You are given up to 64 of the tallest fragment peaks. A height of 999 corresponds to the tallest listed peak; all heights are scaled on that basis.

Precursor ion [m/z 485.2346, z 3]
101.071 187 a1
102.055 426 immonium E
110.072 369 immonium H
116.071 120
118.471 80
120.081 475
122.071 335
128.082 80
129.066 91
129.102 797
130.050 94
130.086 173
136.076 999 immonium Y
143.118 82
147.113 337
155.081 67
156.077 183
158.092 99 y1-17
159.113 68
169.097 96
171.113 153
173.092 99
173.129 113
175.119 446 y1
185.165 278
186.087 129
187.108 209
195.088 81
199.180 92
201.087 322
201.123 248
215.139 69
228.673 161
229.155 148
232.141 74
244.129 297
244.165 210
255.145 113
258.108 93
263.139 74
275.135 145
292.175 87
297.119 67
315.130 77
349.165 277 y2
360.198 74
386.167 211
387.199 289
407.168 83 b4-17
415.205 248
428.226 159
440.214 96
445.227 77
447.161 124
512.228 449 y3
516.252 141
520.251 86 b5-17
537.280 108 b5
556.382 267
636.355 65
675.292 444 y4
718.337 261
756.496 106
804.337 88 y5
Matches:
1. QTHGILEYYC[+71.0371]R: 75%
Precursor neutral mass: 1452.682 Da

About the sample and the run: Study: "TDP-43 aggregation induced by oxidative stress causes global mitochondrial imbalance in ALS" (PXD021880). In terms of species, the sample is from Mus musculus. The protein sample was treated with trypsin for digestion. Spectra from Q Exactive HF. Note that fragments of known charge are reported as if singly charged.